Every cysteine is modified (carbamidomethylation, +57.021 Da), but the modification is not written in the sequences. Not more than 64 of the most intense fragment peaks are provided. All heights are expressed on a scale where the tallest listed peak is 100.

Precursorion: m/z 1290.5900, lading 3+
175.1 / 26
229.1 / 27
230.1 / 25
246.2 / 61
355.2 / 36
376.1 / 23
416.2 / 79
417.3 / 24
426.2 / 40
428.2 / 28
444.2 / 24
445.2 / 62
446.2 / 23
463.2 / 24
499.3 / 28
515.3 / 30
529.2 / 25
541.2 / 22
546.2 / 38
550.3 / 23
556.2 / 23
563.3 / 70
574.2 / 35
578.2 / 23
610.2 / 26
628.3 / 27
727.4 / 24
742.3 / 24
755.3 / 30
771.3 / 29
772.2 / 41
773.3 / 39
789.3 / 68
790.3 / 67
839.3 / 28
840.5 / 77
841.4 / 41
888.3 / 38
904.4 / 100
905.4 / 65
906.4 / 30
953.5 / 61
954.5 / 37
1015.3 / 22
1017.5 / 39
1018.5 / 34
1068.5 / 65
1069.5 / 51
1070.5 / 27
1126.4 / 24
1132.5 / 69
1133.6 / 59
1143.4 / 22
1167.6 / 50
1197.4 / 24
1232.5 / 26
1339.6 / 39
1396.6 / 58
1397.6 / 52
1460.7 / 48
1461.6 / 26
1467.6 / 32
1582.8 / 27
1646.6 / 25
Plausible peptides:
- TNNDTQDPEQASNNFLSSFLDAGGDVDINNLM(+15.99)GIAR (90%)
Modified residues: oxidation on M32
Monoisotopic mass: 3868.7446 Da
Species: Trichodesmium erythraeum
Stretches of unproven order: T1-D4, Q6-D7, P8-E9, A11-L20, D21-A22, G23-V26, N29-L31, G33-I34
Explained peaks:
ion	m/z
y1	175.1
y2-NH3	229.1
y2	246.2
y4	416.2
y4 13C	417.3
b4-NH3	428.2
b4	445.2
b4 13C	446.2
b5-NH3	529.2
b5	546.2
y5	563.3
b7-H2O	771.3
b7-NH3	772.2
b7	789.3
y8	904.4
y8 13C	905.4
b9	1015.3
y9	1017.5
b10-NH3	1126.4
y10	1132.5
y10 13C	1133.6
b10	1143.4
b11-NH3	1197.4
y14	1460.7
y14 13C	1461.6
y16	1646.6

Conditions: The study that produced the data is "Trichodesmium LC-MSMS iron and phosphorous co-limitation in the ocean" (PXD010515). The sample was prepared from Trichodesmium erythraeum IMS101. Proteins extracted, embedded in polyacrylamide tube gel, reduced, alkylated, trypsin digested, peptides extracted; label-free LC-MS/MS on Orbitrap Fusion. Recorded for this sample: strain: IMS101. Digestion protease: trypsin. The instrument was Orbitrap Fusion. Fragment masses are of low resolution, good to about 0.5 m/z.